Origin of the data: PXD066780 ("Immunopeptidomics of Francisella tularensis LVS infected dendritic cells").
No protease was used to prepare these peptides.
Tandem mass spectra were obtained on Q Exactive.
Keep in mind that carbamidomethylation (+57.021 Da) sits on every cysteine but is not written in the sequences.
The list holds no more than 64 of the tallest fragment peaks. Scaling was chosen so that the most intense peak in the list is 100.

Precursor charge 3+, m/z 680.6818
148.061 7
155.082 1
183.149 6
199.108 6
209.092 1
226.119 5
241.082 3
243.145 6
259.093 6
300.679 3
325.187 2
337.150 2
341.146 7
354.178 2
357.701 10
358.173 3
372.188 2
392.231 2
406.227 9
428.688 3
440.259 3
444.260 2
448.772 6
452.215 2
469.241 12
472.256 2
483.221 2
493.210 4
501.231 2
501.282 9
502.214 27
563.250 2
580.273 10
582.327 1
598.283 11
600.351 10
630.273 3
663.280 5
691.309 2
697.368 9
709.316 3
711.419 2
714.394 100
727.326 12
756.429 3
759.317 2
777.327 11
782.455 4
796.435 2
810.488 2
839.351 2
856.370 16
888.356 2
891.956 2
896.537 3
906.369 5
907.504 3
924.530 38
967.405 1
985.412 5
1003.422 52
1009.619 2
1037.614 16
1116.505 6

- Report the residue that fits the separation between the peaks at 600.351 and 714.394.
  Between the peaks lies a gap of 114.043, matching asparagine (N), for which the residue mass is 114.043.

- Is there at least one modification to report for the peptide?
  No reportable modification.

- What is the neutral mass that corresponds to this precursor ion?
  Result 2039.024 Da; calc: (m/z − 1.00728) × 3.

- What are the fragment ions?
  - 148.061: y1
- 155.082: internal GP
- 226.119: internal GPA
- 243.145: internal NK
- 259.093: y2-H2O
- 300.679: b6++
- 325.187: internal NPL
- 341.146: internal PEN
- 354.178: internal ENK-H2O
- 357.701: b7++
- 372.188: internal ENK
- 406.227: b8++
- 469.241: internal PENK
- 493.210: y8-H2O++
- 501.231: internal ENKE
- 501.282: b5
- 502.214: y8++
- 598.283: internal PENKE
- 600.351: b6
- 663.280: y5
- 697.368: b7-NH3
- 714.394: b7
- 727.326: internal PENKEE
- 759.317: y6-H2O
- 777.327: y6
- 888.356: y7-H2O
- 896.537: a9
- 906.369: y7
- 907.504: b9-NH3
- 924.530: b9
- 985.412: y8-H2O
- 1003.422: y8
- 1009.619: a10
- 1037.614: b10
- 1116.505: y9

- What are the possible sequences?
  KGPAFVNPLIPENKEEEE [very high]

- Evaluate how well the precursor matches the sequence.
  The expected m/z is 680.6810, making the error +1.2 ppm.

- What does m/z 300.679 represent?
  The ion observed at m/z 300.679 is b6++. It represents the first 6 residues (KGPAFV), charge 2+.